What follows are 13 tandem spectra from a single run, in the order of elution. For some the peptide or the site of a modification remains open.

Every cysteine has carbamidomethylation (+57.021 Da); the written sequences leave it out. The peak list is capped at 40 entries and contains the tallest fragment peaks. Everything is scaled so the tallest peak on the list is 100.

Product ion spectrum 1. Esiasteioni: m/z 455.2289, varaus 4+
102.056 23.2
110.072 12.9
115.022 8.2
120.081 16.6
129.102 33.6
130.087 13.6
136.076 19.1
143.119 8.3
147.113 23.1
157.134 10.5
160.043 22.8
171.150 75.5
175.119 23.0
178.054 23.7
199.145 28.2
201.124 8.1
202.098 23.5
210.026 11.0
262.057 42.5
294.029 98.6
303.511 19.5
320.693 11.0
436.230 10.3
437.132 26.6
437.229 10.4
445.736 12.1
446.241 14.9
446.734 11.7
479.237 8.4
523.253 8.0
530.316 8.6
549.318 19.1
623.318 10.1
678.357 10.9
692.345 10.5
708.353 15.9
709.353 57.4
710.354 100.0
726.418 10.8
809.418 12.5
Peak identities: imm. E = 102.056, y1 = 175.119, y4 = 549.318, imm. F = 120.081, imm. H = 110.072, y5 = 678.357, y3 = 436.230
Top candidate: HHHEVATAGQAEINFR picked at isotope +1
Probability: 0.80
Alternatives: anything else (confidence 0.20)
Neutral mass: 1816.886 Da (M+1 peak)

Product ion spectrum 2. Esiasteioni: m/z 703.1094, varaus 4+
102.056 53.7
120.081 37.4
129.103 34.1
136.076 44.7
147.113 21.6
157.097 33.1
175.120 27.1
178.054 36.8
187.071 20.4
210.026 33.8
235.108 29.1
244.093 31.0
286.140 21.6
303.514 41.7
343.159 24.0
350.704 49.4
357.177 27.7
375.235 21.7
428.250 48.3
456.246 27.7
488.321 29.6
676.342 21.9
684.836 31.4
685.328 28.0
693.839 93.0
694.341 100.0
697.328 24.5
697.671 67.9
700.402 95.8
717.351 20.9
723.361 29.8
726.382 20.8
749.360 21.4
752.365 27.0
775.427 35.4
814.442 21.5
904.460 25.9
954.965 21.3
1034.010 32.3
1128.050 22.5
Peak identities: y6 = 700.402, imm. E = 102.056, y6^2 = 350.704, a5 = 428.250, a2 = 129.103, b2 = 157.097, y19^2 = 1034.010, internal GEG = 244.093, y20^3 = 723.361, y4 = 488.321, internal LEN = 357.177, b5 = 456.246, y1 = 175.120, y21^3 = 752.365, b15-18^2 = 697.328, b4 = 343.159, y21^2 = 1128.050, y3 = 375.235, b3 = 286.140, y7 = 814.442
Top candidate: VGEGIVSTN[Deamidated]GSANSHKDVLENPDLISR
Probability: 0.85
Alternatives: anything else (confidence 0.15)
Mass error: +6.9 ppm
Protein match: Flotillin-like protein FloA (floA, A0ABT6TIG2)
Residues: 180-206
Neutral mass: 2808.408 Da

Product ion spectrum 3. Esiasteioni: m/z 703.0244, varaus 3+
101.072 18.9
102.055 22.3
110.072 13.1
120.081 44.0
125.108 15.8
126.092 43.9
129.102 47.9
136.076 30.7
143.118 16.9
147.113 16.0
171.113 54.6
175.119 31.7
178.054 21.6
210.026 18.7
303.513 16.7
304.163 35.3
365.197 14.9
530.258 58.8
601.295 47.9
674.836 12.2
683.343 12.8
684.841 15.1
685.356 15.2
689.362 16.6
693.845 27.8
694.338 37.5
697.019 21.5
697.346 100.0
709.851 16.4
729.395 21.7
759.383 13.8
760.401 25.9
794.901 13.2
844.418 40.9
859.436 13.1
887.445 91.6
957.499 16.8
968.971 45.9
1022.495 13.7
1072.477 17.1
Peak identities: prec-17^3 = 697.346, y17^2 = 887.445, y4 = 530.258, b1 = 171.113, y5 = 601.295, y18^2 = 968.971, imm. F = 120.081, y7 = 844.418, y2 = 304.163, y1 = 175.119, imm. Y = 136.076, b8 = 760.401, imm. E = 102.055, y6 = 729.395, prec-18^3 = 697.019, imm. Q = 101.072, a1 = 143.118, y8 = 957.499, b7 = 689.362, y12^2 = 709.851, y6^2 = 365.197, y13^2 = 759.383, b10 = 1022.495, y14^2 = 794.901
Top candidate: [Acetyl]-KYGGAAVAFDQIDKAPEER
Probability: 0.90
Mass error: +6.3 ppm
Protein match: Elongation factor Tu (tuf, A0ABT6T976)
Residues: 39-57
Neutral mass: 2106.051 Da

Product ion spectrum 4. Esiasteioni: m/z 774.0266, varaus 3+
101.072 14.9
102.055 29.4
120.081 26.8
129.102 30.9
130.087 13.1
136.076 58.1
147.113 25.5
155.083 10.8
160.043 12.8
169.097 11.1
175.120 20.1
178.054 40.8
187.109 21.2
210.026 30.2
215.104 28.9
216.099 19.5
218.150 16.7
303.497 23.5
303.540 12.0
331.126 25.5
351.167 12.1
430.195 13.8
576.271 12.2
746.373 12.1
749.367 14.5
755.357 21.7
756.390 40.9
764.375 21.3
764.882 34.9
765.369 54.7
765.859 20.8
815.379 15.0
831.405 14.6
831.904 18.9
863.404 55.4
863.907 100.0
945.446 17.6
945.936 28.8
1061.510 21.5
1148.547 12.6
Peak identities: y15^2 M+1 = 863.907, imm. Y = 136.076, y15^2 = 863.404, y1-18 = 129.102, b2 = 215.104, y1 = 147.113, internal DSGA = 331.126, y9 = 1061.510, a2 = 187.109, internal SGA = 216.099, y15-64^2 M+1 = 831.904, y2 = 218.150, y15-64^2 = 831.405, b5 = 430.195, y1-17 = 130.087, y10 = 1148.547
Top candidate: VDSGAYPGYM[Oxidation]ISPHYDSMIAK picked at isotope +2
Probability: 0.65
Alternatives: VDSGAYP[Oxidation]GYMISPHYDSMIAK picked at isotope +2 (confidence 0.20)
Protein match: Biotin carboxylase (accC, A0ABT6TEU1)
Residues: 369-389
Neutral mass: 2319.058 Da (M+2 peak)

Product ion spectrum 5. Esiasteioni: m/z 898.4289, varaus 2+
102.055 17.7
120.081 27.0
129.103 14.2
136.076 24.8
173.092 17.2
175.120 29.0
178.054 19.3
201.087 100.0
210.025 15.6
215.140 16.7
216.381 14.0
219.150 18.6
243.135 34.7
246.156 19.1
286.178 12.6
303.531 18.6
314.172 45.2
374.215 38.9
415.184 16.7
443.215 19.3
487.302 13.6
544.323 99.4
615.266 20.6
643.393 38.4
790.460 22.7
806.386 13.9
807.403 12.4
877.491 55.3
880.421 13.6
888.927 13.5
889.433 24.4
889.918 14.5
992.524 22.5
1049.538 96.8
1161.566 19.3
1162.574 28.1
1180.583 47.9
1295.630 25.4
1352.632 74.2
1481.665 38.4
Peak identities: b2 = 201.087, y5 = 544.323, y10 = 1049.538, y13 = 1352.632, y8 = 877.491, y11 = 1180.583, b3 = 314.172, y3 = 374.215, y14 = 1481.665, y6 = 643.393, internal EI = 243.135, y1 = 175.120, y11-18 = 1162.574, imm. F = 120.081, prec-18^2 M+1 = 889.433, y7 = 790.460, y9 = 992.524, b6 = 615.266, b4 = 443.215, y2 = 246.156, imm. E = 102.055, a2 = 173.092, internal IEGD = 415.184, internal EI-28 = 215.140, y4 = 487.302, prec-18^2 = 888.927, a3 = 286.178
Top candidate: AEIEGDMGDSFVGLQAR picked at isotope +1
Probability: 0.99
Neutral mass: 1794.843 Da (M+1 peak)

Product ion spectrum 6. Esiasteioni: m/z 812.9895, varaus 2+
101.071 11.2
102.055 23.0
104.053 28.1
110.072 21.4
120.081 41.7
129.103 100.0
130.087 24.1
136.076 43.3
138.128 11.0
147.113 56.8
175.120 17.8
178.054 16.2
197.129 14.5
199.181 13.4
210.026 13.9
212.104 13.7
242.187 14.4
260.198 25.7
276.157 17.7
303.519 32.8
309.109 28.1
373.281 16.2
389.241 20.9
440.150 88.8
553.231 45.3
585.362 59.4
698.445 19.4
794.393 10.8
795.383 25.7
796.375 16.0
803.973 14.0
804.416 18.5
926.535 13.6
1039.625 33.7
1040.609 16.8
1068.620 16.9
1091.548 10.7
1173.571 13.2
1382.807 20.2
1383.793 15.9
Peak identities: y1-18 = 129.103, y5 = 585.362, y1 = 147.113, b9 = 1039.625, y1-17 = 130.087, imm. E = 102.055, y3 = 389.241, y12 = 1382.807, y6 = 698.445, y2 = 276.157, b2 = 242.187, prec-17^2 = 803.973, b8 = 926.535, imm. Q = 101.071
Top candidate: KISNIQEILPVLEK picked at isotope +1
Probability: 0.99
Neutral mass: 1623.964 Da (M+1 peak)

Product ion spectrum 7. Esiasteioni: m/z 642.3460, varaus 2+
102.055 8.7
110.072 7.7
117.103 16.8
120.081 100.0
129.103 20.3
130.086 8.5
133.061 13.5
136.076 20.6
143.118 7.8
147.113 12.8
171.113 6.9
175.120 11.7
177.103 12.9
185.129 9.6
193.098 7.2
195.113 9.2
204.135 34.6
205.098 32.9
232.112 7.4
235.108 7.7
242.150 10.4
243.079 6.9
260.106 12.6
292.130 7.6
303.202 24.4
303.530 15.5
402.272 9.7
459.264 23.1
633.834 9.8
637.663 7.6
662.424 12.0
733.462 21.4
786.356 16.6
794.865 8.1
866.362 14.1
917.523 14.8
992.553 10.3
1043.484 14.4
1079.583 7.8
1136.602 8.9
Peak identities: imm. F = 120.081, y2 = 204.135, b2 = 205.098, y3 = 303.202, y7 = 733.462, y1-18 = 129.103, a2 = 177.103, y1 = 147.113, y6 = 662.424, y9 = 992.553, prec-17^2 = 633.834, y4 = 402.272, y11 = 1136.602, y1-17 = 130.086, y10 = 1079.583, b3 = 292.130
Top candidate: FGSGW[Oxidation]AFLVVGK
Probability: 0.75
Alternatives: anything else (confidence 0.25)
Neutral mass: 1282.677 Da

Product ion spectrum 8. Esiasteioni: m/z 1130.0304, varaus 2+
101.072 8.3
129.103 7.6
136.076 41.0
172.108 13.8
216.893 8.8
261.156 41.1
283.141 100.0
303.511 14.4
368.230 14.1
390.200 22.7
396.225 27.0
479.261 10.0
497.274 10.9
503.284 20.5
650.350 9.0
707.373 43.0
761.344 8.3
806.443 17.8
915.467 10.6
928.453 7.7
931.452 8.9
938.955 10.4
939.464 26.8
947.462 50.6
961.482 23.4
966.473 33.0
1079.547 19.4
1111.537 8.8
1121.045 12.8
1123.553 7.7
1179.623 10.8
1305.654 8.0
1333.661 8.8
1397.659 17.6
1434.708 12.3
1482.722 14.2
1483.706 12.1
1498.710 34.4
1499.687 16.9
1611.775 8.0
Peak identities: internal PGQ = 283.141, y18^2 = 947.462, y7 = 707.373, y3 = 261.156, imm. Y = 136.076, y14 = 1498.710, y9 = 966.473, internal PGQI = 396.225, y4 = 390.200, y5 = 503.284, y10 = 1079.547, y8 = 806.443, y13 = 1397.659, y14-64 = 1434.708, internal PGQIT = 497.274, y18-64^2 = 915.467, y18-17^2 = 938.955, y6 = 650.350, y13-64 = 1333.661, imm. Q = 101.072, b7 = 761.344, y15 = 1611.775, y1-18 = 129.103
Top candidate: [Formyl]-SSYPGQITGNM[Oxidation]ICVGFLEGGK
Probability: 0.70
Alternatives: anything else (confidence 0.30)
Neutral mass: 2258.046 Da

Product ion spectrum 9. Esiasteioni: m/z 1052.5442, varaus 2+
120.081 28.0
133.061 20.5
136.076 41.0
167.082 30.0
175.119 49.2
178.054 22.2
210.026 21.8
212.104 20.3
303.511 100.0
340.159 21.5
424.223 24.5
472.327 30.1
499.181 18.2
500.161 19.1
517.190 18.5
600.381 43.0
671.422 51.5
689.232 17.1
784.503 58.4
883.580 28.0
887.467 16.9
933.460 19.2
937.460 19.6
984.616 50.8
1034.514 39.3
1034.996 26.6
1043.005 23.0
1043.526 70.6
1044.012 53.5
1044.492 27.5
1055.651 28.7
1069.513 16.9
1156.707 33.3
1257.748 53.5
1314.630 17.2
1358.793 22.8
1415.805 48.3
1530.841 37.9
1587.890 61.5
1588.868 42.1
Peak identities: prec-18^2 = 1043.526, y16 = 1587.890, y7 = 784.503, prec-17^2 = 1044.012, y12 = 1257.748, y6 = 671.422, y9 = 984.616, y1 = 175.119, y14 = 1415.805, y5 = 600.381, y15 = 1530.841, y11 = 1156.707, y4 = 472.327, y10 = 1055.651, y8 = 883.580, y13 = 1358.793, b5-17 = 500.161, b5 = 517.190, b5-18 = 499.181, b7 = 689.232, y18^2 = 887.467
Top candidate: TNDDAGDGTTTATVLAQAIIR
Probability: 0.75
Alternatives: anything else (confidence 0.25)
Neutral mass: 2103.074 Da

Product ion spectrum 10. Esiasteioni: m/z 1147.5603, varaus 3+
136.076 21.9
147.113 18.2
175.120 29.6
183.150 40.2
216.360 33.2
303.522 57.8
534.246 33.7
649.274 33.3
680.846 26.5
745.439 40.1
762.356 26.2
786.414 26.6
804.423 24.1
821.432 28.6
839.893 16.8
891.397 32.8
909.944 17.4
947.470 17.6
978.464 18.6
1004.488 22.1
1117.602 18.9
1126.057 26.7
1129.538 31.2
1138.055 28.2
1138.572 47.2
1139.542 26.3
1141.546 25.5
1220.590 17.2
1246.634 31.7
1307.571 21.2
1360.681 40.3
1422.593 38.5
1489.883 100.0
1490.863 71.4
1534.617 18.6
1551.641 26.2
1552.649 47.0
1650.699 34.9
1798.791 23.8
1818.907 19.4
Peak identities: y13 M+1 = 1552.649, b15 = 1360.681, y12 = 1422.593, y14 = 1650.699, y4 = 534.246, y5 = 649.274, y7 = 891.397, b13 = 1246.634, y1 = 175.120, b18^2 = 821.432, b15^2 = 680.846, y6 = 762.356, y13 = 1551.641, y8 = 1004.488, y11 = 1307.571, b12 = 1117.602, y13-17 = 1534.617
Top candidate: GIAIGHISPEAAEGGPIAFVEDGDMIELDMNNR picked at isotope +2
Probability: 0.90
Protein match: Dihydroxy-acid dehydratase (ilvD, A0ABT6TIQ8)
Residues: 476-508
Neutral mass: 3439.659 Da (M+2 peak)

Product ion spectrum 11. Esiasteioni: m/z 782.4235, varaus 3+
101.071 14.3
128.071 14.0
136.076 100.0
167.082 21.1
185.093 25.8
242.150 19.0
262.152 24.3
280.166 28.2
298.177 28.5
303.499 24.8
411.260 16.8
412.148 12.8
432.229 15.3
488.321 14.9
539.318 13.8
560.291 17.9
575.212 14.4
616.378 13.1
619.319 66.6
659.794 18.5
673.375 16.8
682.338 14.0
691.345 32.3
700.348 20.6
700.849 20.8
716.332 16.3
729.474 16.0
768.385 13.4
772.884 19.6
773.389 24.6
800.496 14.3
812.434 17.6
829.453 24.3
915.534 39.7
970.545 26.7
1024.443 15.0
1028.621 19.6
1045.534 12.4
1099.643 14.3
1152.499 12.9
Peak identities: imm. Y = 136.076, b5 = 619.319, y8 = 915.534, b14^2 M+1 = 773.389, y2 = 262.152, b7 = 829.453, b14^2 = 772.884, y9 = 1028.621, internal LQ = 242.150, b7-17 = 812.434, internal VPIT = 411.260, y6 = 729.474, y4 = 488.321, y10 = 1099.643, imm. Q = 101.071, y7 = 800.496, y5 = 616.378, b9 = 1045.534
Top candidate: RAEYVPITDAEALDALQLLSR picked at isotope +1
Probability: 0.99
Protein match: Tryptophan synthase beta chain (trpB, A0ABT6TFM1)
Residues: 326-346
Neutral mass: 2344.249 Da (M+1 peak)

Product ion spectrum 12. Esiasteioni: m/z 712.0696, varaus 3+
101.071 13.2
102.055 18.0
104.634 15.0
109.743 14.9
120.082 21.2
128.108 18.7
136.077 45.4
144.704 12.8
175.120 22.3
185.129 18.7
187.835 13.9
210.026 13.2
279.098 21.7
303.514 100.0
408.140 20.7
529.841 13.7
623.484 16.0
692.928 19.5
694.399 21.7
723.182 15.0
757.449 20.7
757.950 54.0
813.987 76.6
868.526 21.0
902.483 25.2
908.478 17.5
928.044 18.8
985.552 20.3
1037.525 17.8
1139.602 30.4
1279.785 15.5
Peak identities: y13^2 = 813.987, y12^2 M+1 = 757.950, imm. Y = 136.077, y1 = 175.120, b2 = 279.098, imm. F = 120.082, b3 = 408.140, y12^2 = 757.449, y16^2 = 985.552, y11^2 = 692.928, y15^2 = 928.044, imm. E = 102.055, imm. Q = 101.071
Top candidate: YDEVLEVLDKLRPFLQR picked at isotope +1
Probability: 0.90
Protein match: NifU family protein (KB449_04830, A0ABT6TBQ6)
Residues: 11-27
Neutral mass: 2133.187 Da (M+1 peak)

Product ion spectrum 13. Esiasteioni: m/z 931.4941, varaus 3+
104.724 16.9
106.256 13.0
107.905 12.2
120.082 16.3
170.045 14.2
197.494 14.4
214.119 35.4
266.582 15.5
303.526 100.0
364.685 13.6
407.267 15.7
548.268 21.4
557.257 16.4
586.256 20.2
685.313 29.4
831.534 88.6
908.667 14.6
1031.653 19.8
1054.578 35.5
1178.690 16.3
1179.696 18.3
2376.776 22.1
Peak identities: y7 = 831.534, y19^2 = 1054.578, b2 = 214.119, b6 = 685.313, y9 = 1031.653, y10 M+1 = 1179.696, b5 = 557.257, imm. F = 120.082, y10 = 1178.690, y3 = 407.267
Top candidate: VNVDEQPELASQ[Deamidated]FGVM[Oxidation]SIPTLILFK
Probability: 0.50
Alternatives: VNVDEQPELASQFGVM[Oxidation]SIPTLILFK picked at isotope +1 (confidence 0.40)
Neutral mass: 2791.460 Da

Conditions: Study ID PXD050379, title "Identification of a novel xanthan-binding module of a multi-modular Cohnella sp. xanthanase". Origin (species): Cohnella sp. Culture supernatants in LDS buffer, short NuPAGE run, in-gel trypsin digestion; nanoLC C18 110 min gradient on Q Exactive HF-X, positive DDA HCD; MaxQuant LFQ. Sample conditions: strain: 56 VKM B-36720; genome: JAZDQE000000000; material: culture supernatant (secretome); extract: in-gel tryptic digest. Proteins were proteolysed with trypsin. Ions fragmented via HCD.